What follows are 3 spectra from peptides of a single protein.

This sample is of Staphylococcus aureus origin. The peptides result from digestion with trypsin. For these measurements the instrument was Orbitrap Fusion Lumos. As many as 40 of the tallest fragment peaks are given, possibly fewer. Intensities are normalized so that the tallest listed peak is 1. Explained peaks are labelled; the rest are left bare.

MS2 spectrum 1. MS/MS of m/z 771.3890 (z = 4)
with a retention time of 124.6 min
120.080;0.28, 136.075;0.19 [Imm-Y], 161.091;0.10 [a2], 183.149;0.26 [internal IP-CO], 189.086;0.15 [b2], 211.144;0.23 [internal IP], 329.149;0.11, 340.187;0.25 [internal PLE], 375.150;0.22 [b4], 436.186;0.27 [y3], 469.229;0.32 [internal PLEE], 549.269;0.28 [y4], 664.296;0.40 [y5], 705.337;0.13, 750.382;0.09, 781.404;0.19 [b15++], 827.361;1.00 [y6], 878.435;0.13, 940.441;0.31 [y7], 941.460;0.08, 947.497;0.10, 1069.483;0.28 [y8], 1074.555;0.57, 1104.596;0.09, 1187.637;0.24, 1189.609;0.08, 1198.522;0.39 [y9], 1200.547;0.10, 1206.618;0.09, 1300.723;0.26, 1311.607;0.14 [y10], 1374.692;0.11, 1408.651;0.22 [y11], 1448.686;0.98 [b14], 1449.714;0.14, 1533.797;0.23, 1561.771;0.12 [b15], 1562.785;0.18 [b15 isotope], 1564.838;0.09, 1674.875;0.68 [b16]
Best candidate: TSADPVLQIAAHEDIIPLEELYDIC[Carbamidomethyl]EK
Match confidence: 0.99

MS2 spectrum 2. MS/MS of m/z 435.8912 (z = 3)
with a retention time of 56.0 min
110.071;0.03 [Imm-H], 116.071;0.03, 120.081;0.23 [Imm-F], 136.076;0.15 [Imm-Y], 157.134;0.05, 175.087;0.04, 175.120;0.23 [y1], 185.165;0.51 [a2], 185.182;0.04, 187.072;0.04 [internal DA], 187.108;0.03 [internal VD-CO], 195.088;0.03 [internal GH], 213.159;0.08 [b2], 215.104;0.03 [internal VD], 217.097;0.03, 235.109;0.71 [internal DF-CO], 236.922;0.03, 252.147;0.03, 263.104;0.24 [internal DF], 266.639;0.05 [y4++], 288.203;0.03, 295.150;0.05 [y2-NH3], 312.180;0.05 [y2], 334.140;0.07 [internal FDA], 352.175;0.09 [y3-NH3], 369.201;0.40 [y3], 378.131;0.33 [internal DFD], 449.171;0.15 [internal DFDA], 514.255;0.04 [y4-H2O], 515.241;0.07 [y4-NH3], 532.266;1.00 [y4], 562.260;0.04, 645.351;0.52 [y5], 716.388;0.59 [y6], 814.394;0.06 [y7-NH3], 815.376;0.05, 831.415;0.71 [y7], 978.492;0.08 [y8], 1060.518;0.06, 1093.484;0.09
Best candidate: LVDFDALYGHR
Match confidence: 0.99

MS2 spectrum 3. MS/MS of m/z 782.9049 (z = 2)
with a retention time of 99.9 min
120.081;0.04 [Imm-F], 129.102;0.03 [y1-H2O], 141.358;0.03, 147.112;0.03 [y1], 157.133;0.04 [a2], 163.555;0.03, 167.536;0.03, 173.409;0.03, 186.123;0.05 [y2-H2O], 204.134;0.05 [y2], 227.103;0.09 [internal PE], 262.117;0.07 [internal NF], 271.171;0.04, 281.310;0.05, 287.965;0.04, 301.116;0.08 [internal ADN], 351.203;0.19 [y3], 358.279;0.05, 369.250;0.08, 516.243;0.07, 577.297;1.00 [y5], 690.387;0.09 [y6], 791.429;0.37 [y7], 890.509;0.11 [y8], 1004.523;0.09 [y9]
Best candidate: IADNFNVTLPEFGK
Match confidence: 0.99

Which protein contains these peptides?
Phosphopentomutase (deoB, P63925).

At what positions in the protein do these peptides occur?
TSADPVLQIAAHEDIIPLEELYDICEK (153-179), LVDFDALYGHR (282-292), IADNFNVTLPEFGK (372-385).

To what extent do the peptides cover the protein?
52/392 residues (13%).